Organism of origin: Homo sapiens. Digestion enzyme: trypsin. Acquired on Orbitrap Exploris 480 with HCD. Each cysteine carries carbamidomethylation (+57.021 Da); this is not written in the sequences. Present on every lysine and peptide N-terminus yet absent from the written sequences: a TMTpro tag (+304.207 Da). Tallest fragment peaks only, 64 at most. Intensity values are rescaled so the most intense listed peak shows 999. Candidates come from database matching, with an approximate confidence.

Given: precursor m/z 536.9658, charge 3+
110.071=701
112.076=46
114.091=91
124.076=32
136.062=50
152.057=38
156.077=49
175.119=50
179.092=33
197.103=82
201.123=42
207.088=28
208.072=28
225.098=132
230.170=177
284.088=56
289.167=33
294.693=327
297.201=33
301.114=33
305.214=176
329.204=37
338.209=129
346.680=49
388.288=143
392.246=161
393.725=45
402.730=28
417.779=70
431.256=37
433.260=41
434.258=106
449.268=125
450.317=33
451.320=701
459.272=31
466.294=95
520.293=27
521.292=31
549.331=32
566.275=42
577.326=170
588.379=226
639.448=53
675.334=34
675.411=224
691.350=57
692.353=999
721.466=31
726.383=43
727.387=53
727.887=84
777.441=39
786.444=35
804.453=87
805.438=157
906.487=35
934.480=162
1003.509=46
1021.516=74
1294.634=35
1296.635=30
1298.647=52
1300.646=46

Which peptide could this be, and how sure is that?
1. SGQDLESHK (secure, 99%)

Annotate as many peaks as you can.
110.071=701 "H immonium"
112.076=46 "?"
114.091=91 "?"
124.076=32 "?"
136.062=50 "?"
152.057=38 "?"
156.077=49 "?"
175.119=50 "?"
179.092=33 "?"
197.103=82 "internal SH-CO"
201.123=42 "?"
207.088=28 "internal SH-H2O"
208.072=28 "?"
225.098=132 "internal SH"
230.170=177 "?"
284.088=56 "?"
289.167=33 "?"
294.693=327 "y2 2+"
297.201=33 "?"
301.114=33 "internal GQD"
305.214=176 "intact tag"
329.204=37 "y3-H2O 2+"
338.209=129 "y3 2+"
346.680=49 "?"
388.288=143 "?"
392.246=161 "b1"
393.725=45 "y4-H2O 2+"
402.730=28 "y4 2+"
417.779=70 "?"
431.256=37 "b2-H2O"
433.260=41 "?"
434.258=106 "?"
449.268=125 "b2"
450.317=33 "?"
451.320=701 "y1"
459.272=31 "y5 2+"
466.294=95 "?"
520.293=27 "?"
521.292=31 "?"
549.331=32 "a3"
566.275=42 "?"
577.326=170 "b3"
588.379=226 "y2"
639.448=53 "?"
675.334=34 "?"
675.411=224 "y3"
691.350=57 "?"
692.353=999 "b4"
721.466=31 "?"
726.383=43 "?"
727.387=53 "?"
727.887=84 "?"
777.441=39 "a5"
786.444=35 "y4-H2O"
804.453=87 "y4"
805.438=157 "b5"
906.487=35 "a6"
934.480=162 "b6"
1003.509=46 "b7-H2O"
1021.516=74 "b7"
1294.634=35 "?"
1296.635=30 "?"
1298.647=52 "?"
1300.646=46 "?"

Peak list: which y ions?
y1, y2, y3, y4 and y5.

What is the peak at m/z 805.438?
m/z 805.438 is assigned as b5, that is, the first 5 residues (SGQDL), charge 1+.

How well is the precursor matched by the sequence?
The theoretical value, m/z 536.9661, yields a relative error of -0.5 ppm.

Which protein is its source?
Isoform 10 of Sorbin and SH3 domain-containing protein 2 (SORBS2, O94875-10), residues 122 to 130.